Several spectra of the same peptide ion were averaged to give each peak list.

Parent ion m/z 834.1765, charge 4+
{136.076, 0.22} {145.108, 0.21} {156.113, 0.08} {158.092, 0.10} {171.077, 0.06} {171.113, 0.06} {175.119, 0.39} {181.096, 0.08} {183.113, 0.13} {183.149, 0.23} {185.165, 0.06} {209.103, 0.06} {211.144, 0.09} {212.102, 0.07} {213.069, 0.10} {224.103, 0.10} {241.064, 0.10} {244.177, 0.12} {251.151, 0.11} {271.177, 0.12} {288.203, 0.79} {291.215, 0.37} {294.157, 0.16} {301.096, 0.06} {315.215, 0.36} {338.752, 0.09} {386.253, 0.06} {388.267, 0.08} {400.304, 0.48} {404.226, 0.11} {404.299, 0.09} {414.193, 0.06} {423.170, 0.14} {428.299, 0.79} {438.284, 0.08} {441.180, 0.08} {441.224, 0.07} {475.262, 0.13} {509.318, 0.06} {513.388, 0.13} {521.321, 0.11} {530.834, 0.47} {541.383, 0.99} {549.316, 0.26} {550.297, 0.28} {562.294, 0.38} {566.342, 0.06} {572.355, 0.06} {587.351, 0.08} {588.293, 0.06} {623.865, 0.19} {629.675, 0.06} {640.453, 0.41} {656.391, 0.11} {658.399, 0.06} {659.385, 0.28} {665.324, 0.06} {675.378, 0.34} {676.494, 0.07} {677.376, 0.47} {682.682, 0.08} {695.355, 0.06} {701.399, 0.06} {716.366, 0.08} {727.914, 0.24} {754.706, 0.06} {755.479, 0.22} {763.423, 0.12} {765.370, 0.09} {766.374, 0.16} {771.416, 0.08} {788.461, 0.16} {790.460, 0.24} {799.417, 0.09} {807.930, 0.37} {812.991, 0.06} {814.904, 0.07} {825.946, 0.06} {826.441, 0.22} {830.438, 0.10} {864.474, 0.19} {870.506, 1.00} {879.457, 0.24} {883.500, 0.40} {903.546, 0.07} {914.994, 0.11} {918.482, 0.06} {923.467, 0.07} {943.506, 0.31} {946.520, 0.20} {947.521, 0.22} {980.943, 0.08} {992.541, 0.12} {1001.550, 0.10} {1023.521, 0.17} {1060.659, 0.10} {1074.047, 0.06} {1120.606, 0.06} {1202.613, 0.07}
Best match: [iTRAQ4plex]-VAILVDDMADTC[Carbamidomethyl]GTIC[Carbamidomethyl]HAADK[iTRAQ4plex]LLSAGATR, probability 99%
Modifications: an iTRAQ 4-plex tag on the N-terminus, carbamidomethylation on C12, carbamidomethylation on C16 and an iTRAQ 4-plex tag on K21 | Chemical formula: C134[13C]6H237N39[15N]2O46S3 | Calculated mass: 3332.6771 Da | Share of listed intensity explained: 53% | Residues whose order the peaks leave open: A19-D20, G26-T28
Peak identities:
145.108 whole tag
158.092 y1-NH3
175.119 y1
209.103 int(HA)
244.177 b1
315.215 b2
400.304 a3
404.226 y4
428.299 b3
475.262 y5
513.388 a4
530.834 y9++
541.383 b4
562.294 y6
572.355 int(ADK[iTRAQ4plex]L)
623.865 y11++
640.453 b5
659.385 y12++
675.378 y7
682.682 y18+++
716.366 y19+++
727.914 y13++
754.706 y20+++
755.479 b6
788.461 y8
799.417 y14-NH3++
807.930 y14++
864.474 y15++
870.506 b7
914.994 y16++
943.506 y17++
1001.550 b8
1023.521 y18++
1060.659 y9
1074.047 y19++

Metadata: Organism(s): Plasmodium falciparum. Peptides were fragmented with HCD.